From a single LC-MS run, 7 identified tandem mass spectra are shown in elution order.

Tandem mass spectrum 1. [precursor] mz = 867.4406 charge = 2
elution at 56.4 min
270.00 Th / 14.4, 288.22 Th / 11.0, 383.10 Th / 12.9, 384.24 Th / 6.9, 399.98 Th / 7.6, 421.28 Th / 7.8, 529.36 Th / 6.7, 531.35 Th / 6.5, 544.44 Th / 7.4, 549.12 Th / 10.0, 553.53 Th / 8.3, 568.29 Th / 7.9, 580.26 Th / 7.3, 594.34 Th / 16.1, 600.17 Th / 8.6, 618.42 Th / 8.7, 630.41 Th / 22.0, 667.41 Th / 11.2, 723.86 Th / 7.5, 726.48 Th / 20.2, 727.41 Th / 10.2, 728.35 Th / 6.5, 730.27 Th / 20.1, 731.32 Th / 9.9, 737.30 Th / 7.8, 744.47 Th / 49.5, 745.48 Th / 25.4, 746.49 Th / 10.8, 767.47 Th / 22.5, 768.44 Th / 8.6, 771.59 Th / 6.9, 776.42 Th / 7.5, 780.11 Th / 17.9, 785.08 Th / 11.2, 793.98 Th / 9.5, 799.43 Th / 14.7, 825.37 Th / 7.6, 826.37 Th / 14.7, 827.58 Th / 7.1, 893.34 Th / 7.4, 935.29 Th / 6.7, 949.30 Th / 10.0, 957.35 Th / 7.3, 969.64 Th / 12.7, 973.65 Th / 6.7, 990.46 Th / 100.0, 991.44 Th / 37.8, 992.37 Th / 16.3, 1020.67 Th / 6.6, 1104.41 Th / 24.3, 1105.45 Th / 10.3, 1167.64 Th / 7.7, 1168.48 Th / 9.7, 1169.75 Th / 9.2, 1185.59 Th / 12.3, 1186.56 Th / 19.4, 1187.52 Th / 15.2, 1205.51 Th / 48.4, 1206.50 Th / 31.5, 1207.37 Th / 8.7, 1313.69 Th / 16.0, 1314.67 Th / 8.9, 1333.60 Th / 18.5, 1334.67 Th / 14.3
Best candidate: SLSLKTNPKSEQC[+57.0215]LE
Match confidence: secure
Monoisotopic mass: 1732.8666 Da
Protein: Eukaryotic translation initiation factor 4 gamma (tif471, Q10475)
Ions assigned:
m/z 288.22: b3
m/z 529.36: b5
m/z 531.35: y4-H2O
m/z 549.12: y4
m/z 630.41: b6
m/z 667.41: y11++
m/z 723.86: y12++
m/z 726.48: b7-H2O
m/z 744.47: b7
m/z 745.48: b7 M+1
m/z 767.47: y13++
m/z 793.98: b14++
m/z 893.34: y7
m/z 969.64: b9
m/z 990.46: y8
m/z 991.44: y8 M+1
m/z 1104.41: y9
m/z 1105.45: y9 M+1
m/z 1167.64: b11-H2O
m/z 1185.59: b11
m/z 1205.51: y10
m/z 1206.50: y10 M+1
m/z 1313.69: b12
m/z 1314.67: b12 M+1
m/z 1333.60: y11
m/z 1334.67: y11 M+1

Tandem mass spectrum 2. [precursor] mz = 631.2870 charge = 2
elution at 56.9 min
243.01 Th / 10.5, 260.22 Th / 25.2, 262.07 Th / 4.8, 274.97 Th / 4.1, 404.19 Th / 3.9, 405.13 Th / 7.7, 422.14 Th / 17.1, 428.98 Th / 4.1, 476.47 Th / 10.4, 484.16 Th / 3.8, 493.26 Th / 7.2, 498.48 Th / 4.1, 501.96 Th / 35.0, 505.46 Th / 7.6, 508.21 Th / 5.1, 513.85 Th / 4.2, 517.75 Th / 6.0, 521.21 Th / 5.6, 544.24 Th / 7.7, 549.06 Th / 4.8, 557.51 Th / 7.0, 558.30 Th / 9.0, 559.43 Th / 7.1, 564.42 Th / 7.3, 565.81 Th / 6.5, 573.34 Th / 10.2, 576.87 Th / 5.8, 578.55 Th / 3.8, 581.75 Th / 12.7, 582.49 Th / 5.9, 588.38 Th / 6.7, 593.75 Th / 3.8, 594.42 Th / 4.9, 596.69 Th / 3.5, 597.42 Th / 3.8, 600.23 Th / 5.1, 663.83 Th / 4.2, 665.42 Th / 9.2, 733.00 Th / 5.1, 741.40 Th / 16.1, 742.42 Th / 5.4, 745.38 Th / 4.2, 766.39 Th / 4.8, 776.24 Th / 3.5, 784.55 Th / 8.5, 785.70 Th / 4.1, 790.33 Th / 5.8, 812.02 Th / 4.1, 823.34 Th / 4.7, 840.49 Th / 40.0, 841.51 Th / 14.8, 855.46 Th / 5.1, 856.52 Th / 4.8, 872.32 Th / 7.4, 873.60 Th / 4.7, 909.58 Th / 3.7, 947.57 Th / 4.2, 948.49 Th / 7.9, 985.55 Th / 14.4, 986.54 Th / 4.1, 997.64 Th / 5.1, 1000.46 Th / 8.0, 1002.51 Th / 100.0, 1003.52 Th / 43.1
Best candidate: VC[+57.0215]PDRIVC[+57.0215]NE
Match confidence: secure
Monoisotopic mass: 1260.5591 Da
Protein: Ankyrin repeat-containing protein C6C3.08 (SPAC6C3.08, Q10311)
Ions assigned:
m/z 260.22: b2
m/z 262.07: y2
m/z 404.19: y3-H2O
m/z 405.13: y3-NH3
m/z 422.14: y3
m/z 501.96: y8++
m/z 521.21: y4
m/z 581.75: y9++
m/z 741.40: b6
m/z 742.42: b6 M+1
m/z 790.33: y6
m/z 823.34: b7-NH3
m/z 840.49: b7
m/z 841.51: b7 M+1
m/z 985.55: y8-NH3
m/z 986.54: y8-NH3 M+1
m/z 1000.46: b8
m/z 1002.51: y8
m/z 1003.52: y8 M+1

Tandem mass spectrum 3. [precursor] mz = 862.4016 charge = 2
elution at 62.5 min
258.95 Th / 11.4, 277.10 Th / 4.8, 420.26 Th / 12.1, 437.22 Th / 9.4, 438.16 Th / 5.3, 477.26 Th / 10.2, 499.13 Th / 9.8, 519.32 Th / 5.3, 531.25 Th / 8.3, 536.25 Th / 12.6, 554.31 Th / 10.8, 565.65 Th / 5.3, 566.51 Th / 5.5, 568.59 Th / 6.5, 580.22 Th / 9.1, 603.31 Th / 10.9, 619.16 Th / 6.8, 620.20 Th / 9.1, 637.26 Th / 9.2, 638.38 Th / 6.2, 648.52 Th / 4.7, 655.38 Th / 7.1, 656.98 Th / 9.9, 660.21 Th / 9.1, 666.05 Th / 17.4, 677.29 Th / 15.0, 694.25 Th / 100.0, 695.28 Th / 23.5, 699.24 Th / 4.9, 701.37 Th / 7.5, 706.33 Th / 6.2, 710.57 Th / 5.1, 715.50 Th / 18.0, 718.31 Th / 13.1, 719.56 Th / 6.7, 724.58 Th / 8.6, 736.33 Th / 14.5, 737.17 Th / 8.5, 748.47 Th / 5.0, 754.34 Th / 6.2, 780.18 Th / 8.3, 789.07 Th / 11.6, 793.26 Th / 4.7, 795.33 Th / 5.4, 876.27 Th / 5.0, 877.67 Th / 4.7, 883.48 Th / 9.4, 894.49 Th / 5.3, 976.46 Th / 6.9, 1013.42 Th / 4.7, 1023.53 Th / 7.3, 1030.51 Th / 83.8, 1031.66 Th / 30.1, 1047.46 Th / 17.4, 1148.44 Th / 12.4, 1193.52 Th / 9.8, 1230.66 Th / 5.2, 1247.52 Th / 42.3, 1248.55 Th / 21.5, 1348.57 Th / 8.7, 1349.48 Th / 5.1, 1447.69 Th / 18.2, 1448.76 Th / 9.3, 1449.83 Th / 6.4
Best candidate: NC[+57.0215]KGAYPANATVTVEE
Match confidence: secure
Monoisotopic mass: 1722.7883 Da
Protein: Probable guanine deaminase (SPCC1672.03c, O14057)
Ions assigned:
m/z 258.95: y2-H2O
m/z 277.10: y2
m/z 477.26: y4
m/z 531.25: b5
m/z 677.29: y6
m/z 694.25: b6
m/z 695.28: b6 M+1
m/z 748.47: y7
m/z 789.07: b15++
m/z 976.46: b9
m/z 1013.42: y10-NH3
m/z 1030.51: y10
m/z 1031.66: y10 M+1
m/z 1047.46: b10
m/z 1148.44: b11
m/z 1193.52: y11
m/z 1230.66: b12-NH3
m/z 1247.52: b12
m/z 1248.55: b12 M+1
m/z 1348.57: b13
m/z 1349.48: b13 M+1
m/z 1447.69: b14
m/z 1448.76: b14 M+1

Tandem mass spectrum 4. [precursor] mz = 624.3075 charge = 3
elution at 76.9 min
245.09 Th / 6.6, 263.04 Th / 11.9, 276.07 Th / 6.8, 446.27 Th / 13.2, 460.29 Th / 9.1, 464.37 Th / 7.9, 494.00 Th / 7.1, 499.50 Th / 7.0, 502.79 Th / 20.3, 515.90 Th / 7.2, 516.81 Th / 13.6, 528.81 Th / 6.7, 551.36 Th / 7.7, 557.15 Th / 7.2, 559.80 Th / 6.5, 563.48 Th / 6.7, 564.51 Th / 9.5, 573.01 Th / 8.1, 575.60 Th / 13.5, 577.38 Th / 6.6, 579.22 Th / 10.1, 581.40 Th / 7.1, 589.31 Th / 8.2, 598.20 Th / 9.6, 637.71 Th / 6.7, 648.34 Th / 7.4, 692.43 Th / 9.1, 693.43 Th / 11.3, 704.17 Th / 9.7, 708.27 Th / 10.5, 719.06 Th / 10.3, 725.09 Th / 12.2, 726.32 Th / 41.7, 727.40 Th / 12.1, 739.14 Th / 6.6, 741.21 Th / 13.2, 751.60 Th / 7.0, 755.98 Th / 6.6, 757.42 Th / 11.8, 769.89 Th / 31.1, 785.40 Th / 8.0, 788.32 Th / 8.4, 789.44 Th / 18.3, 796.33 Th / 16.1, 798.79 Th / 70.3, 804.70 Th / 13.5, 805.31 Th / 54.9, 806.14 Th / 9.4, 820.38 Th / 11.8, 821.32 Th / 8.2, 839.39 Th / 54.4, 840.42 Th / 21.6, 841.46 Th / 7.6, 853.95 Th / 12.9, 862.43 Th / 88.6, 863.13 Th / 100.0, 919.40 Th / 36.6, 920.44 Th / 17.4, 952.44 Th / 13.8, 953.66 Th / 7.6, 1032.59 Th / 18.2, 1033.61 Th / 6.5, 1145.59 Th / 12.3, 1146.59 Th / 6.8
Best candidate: FQDEKGDVILKYTADE
Match confidence: secure
Monoisotopic mass: 1869.8996 Da
Protein: Eukaryotic translation initiation factor 1A (tif11, P55877)
Ions assigned:
m/z 245.09: y2-H2O
m/z 263.04: y2
m/z 276.07: b2
m/z 460.29: b8++
m/z 516.81: b9++
m/z 564.51: b10-H2O++
m/z 575.60: y15+++ or b15+++
m/z 598.20: y5
m/z 648.34: b5
m/z 708.27: y6-H2O
m/z 719.06: b12++
m/z 726.32: y6
m/z 727.40: y6 M+1
m/z 741.21: y13++
m/z 769.89: b13++
m/z 789.44: y14-H2O++
m/z 798.79: y14++
m/z 805.31: b14++
m/z 820.38: b7
m/z 839.39: y7
m/z 840.42: y7 M+1
m/z 862.43: y15++ or b15++
m/z 919.40: b8
m/z 920.44: b8 M+1
m/z 952.44: y8
m/z 1032.59: b9
m/z 1033.61: b9 M+1
m/z 1145.59: b10
m/z 1146.59: b10 M+1

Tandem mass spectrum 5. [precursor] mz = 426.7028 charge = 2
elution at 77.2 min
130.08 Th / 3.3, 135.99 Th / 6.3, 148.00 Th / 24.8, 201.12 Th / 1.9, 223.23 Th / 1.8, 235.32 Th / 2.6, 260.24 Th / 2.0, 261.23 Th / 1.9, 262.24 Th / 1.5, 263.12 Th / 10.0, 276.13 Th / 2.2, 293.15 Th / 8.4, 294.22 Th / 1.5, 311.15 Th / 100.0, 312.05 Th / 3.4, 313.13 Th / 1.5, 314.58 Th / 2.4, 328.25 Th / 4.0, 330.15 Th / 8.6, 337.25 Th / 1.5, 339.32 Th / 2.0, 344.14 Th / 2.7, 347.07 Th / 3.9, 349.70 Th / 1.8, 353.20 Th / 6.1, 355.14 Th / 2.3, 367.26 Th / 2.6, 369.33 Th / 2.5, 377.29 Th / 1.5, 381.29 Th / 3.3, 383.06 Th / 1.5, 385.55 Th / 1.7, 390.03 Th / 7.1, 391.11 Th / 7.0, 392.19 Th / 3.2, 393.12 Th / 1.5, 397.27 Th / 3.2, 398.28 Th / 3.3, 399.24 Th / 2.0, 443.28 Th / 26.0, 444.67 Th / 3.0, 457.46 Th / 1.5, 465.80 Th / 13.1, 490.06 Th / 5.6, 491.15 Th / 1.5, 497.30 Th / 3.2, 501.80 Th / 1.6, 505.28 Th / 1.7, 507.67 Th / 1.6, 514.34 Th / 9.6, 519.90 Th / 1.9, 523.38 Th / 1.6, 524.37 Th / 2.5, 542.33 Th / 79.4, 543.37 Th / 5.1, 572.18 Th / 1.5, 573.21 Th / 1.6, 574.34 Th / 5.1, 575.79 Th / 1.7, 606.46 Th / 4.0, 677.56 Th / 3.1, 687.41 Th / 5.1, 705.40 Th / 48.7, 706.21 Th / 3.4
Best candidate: EAEIVYE
Match confidence: secure
Monoisotopic mass: 851.3913 Da
Protein: Adenylosuccinate synthetase (ade2, Q02787)
Ions assigned:
m/z 130.08: y1-H2O
m/z 148.00: y1
m/z 293.15: y2-H2O
m/z 311.15: y2
m/z 330.15: b3
m/z 443.28: b4
m/z 514.34: a5
m/z 524.37: b5-H2O
m/z 542.33: b5
m/z 543.37: b5 M+1
m/z 687.41: b6-H2O
m/z 705.40: b6
m/z 706.21: b6 M+1

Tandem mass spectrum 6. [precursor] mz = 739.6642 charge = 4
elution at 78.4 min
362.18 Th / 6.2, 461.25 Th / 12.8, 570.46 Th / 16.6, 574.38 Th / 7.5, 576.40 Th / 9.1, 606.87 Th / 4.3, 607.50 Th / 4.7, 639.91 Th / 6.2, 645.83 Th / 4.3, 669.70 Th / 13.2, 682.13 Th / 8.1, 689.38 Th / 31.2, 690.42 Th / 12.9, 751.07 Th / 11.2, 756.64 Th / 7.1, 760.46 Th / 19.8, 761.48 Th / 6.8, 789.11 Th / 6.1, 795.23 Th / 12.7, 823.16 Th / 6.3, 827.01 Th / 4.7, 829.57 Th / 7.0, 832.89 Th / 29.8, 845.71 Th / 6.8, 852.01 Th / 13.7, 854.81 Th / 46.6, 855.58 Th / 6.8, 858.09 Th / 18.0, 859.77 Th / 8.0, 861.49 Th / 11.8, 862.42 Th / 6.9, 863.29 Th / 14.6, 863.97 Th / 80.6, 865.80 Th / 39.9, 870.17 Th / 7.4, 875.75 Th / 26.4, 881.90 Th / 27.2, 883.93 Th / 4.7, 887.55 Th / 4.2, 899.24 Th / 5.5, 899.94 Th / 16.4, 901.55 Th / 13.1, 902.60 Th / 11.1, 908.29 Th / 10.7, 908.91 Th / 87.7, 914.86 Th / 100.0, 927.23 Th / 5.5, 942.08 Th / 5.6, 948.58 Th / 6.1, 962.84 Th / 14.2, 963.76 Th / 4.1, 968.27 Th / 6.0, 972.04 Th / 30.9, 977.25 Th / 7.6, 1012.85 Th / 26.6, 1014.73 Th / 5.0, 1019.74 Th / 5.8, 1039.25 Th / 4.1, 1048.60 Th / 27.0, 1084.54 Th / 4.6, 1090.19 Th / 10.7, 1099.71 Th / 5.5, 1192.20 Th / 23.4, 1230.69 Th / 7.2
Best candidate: TIVASTTKVISEPAPRVTTAATADIVTNK
Match confidence: secure
Monoisotopic mass: 2954.6288 Da
Protein: Putative monoglyceride lipase (mgl1, O94305)
Ions assigned:
m/z 362.18: y3
m/z 461.25: y4
m/z 574.38: y5
m/z 689.38: y6
m/z 690.42: y6 M+1
m/z 760.46: y7
m/z 761.48: y7 M+1
m/z 795.23: y23+++ or b24+++
m/z 858.09: y25+++
m/z 861.49: y8
m/z 862.42: y8 M+1
m/z 863.97: y17++
m/z 865.80: b26+++
m/z 901.55: b9
m/z 914.86: y27+++
m/z 977.25: b19++
m/z 1012.85: b20++
m/z 1014.73: b10
m/z 1084.54: b11-NH3
m/z 1230.69: b12

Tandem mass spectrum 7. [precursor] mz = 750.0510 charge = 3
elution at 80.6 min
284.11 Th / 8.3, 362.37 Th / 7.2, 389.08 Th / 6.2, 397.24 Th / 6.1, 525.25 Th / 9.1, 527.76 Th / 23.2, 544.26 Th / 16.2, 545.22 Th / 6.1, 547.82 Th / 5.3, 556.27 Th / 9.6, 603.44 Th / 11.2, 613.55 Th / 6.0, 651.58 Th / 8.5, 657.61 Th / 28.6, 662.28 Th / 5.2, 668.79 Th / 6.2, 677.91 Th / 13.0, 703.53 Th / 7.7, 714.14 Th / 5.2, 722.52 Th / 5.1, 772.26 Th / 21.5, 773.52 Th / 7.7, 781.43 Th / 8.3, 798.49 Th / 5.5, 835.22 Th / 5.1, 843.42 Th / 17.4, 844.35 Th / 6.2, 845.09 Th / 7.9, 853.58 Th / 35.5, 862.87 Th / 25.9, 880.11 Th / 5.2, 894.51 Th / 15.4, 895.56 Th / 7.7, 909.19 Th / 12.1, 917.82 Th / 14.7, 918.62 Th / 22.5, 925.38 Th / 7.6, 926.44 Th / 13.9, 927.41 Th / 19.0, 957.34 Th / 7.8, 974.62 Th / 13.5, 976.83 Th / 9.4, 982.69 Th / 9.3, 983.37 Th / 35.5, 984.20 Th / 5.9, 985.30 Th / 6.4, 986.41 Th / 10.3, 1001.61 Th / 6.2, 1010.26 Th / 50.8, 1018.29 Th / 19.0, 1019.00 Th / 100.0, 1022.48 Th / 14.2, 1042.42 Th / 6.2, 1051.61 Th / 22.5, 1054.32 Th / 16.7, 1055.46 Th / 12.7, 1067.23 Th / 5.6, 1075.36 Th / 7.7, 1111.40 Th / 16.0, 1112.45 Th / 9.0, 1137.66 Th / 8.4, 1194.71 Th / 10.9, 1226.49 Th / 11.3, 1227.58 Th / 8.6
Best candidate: VLALQKQLQDGPNADIHQME
Match confidence: secure
Monoisotopic mass: 2247.1318 Da
Protein: Putative endoplasmic reticulum metallopeptidase 1 (erm1, O94702)
Ions assigned:
m/z 284.11: b3
m/z 389.08: y3-H2O
m/z 397.24: b4
m/z 525.25: b5
m/z 527.76: y9++
m/z 544.26: y4
m/z 545.22: y4 M+1
m/z 556.27: y10++
m/z 668.79: y12-H2O++
m/z 677.91: y12++
m/z 703.53: b13++
m/z 772.26: y6
m/z 781.43: b7
m/z 798.49: y14++
m/z 843.42: y7
m/z 844.35: y7 M+1
m/z 862.87: y15++
m/z 894.51: b8
m/z 895.56: b8 M+1
m/z 926.44: y16++
m/z 957.34: y8
m/z 983.37: y17++
m/z 1018.29: y18++
m/z 1022.48: b9
m/z 1054.32: y9
m/z 1055.46: y9 M+1
m/z 1111.40: y10
m/z 1112.45: y10 M+1
m/z 1137.66: b10
m/z 1194.71: b11
m/z 1226.49: y11
m/z 1227.58: y11 M+1

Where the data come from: The sample material stems from Schizosaccharomyces pombe OY26. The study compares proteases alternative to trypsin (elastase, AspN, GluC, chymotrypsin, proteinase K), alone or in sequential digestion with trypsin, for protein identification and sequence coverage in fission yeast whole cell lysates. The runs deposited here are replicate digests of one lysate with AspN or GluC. Protease for the digest: Glu-C. The peptide ions were fragmented by CID; the mass spectrometer was LTQ Orbitrap Elite. Fragment tolerance: 0.5 m/z.